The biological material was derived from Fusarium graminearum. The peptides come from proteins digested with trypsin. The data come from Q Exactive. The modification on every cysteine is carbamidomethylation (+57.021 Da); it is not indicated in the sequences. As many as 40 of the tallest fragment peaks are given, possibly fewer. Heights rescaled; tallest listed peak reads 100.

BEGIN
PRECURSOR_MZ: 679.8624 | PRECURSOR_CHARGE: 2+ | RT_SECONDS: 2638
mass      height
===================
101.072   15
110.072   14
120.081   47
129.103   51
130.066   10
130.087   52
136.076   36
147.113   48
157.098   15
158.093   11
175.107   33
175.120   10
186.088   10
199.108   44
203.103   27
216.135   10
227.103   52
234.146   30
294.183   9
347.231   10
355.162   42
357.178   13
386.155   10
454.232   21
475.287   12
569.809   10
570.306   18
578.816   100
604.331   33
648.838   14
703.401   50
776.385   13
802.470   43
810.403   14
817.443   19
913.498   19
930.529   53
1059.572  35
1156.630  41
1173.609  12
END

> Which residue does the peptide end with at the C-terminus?
Lysine [K].

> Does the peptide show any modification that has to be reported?
No modifications to list.

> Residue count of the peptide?
12 residues in total.

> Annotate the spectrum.
y10++ 578.816
y8 930.529
internal PE 227.103
y1-NH3 130.087
y1-H2O 129.103
y6 703.401
y1 147.113
internal TP 199.108
y7 802.470
internal PEQ 355.162
y10 1156.630
y9 1059.572
a2 175.107
y5 604.331
y2 234.146
b2 203.103
internal PEQV 454.232
y8-NH3 913.498
y10-NH3++ 570.306
immonium Q 101.072
internal EQV 357.178
y4 475.287
y3 347.231
y10-H2O++ 569.809
y2-H2O 216.135

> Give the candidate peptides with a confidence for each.
TTPEQVVEQISK
P(correct): 0.99